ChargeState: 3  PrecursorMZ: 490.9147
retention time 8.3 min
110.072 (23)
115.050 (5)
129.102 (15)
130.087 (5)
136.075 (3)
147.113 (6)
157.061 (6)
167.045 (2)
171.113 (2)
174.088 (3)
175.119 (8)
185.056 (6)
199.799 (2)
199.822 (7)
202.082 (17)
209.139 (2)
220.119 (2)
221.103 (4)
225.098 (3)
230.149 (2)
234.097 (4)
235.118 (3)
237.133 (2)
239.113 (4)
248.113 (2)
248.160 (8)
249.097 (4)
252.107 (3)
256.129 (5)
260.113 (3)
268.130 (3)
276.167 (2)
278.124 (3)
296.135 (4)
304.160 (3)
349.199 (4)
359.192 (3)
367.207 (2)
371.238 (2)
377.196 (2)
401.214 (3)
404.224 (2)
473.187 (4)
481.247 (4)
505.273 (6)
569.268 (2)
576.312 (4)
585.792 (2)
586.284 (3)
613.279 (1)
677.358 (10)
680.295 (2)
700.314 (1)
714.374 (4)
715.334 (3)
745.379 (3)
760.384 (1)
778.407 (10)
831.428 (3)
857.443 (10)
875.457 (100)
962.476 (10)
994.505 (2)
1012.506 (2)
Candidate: SNVGTHPTTATQTR, 99%
Mods: none
Monoisotopic mass: 1469.7223 Da
Error: +0.0 ppm
Bond coverage: 10 of 13
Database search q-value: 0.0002
Source protein: Large proline-rich protein BAG6 (LOC408889, A0A7M7L5F7)
Organism: Apis mellifera
Neutral mass: 1469.722 Da
Residues whose order the peaks leave open: S1-N2, G4-H6
Fragment matches: y1 +R at 175.119, y2 +T at 276.167, y3 +Q at 404.224, y4 +T at 505.273, y5 +A at 576.312, y6 +T at 677.358, y7 +T at 778.407, y8 +P at 875.457, y11 2+ +GTH at 585.792, b2 +SN at 202.082, y8-H2O at 857.443, y9-H2O at 994.505, b2-NH3 at 185.056, a2 at 174.088, int(TH-H2O) at 221.103, int(HP) at 235.118, int(TH) at 239.113, int(GTH-H2O) at 278.124, int(GTH) at 296.135, imm(H) at 110.072

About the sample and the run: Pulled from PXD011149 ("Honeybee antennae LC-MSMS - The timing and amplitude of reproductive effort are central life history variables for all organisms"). Sample species: Apis mellifera. Digestion: trypsin. The instrument used was Q Exactive.